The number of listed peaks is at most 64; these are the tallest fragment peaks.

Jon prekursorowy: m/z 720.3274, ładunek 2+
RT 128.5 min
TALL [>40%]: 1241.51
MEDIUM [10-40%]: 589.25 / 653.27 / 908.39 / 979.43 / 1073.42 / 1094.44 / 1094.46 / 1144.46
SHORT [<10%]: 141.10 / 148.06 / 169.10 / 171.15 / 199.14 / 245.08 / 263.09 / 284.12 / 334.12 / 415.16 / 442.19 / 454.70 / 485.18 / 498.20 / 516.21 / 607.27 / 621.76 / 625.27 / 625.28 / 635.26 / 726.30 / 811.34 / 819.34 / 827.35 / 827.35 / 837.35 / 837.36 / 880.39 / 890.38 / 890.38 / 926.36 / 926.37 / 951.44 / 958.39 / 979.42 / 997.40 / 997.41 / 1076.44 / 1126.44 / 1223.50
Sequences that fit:
  VVPADMTHPSAADE | 0.99
Chemical formula: C60H94N16O23S
Monoisotopic mass: 1438.6398 Da
Precursor mass error: +0.3 ppm
Bonds covered: 10 of 13
Neutral mass: 1438.640 Da
Peptide ends: one end was not made by the enzyme
Matched peaks: 148.06 -> y_1 +E; 263.09 -> y_2 +D; 334.12 -> y_3 +A; 589.25 -> y_6 +PSA; 726.30 -> y_7 +H; 827.35 -> y_8 +T; 958.39 -> y_9 +M; 1073.42 -> y_10 +D; 1144.46 -> y_11 +A; 1241.51 -> y_12 +P; 199.14 -> b_2 +VV; 245.08 -> y_2-H2O; 1126.44 -> y_11-H2O; 1223.50 -> y_12-H2O; 171.15 -> a_2; 141.10 -> internal PA-CO; 169.10 -> internal PA; 284.12 -> internal PAD; 415.16 -> internal PADM; 442.19 -> internal PSAAD; 485.18 -> internal DMTH; 516.21 -> internal PADMT; 653.27 -> internal PADMTH

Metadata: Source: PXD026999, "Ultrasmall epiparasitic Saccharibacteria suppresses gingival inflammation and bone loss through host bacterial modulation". organism=Schaalia odontolytica. Recorded for this sample: material: cell wall; medium: brain heart infusion (BHI) broth; time: 24 h growth; extract: mutanolysin-released cell wall proteins. Proteins were subjected to digestion with trypsin. Tandem mass spectra were obtained on Orbitrap Fusion.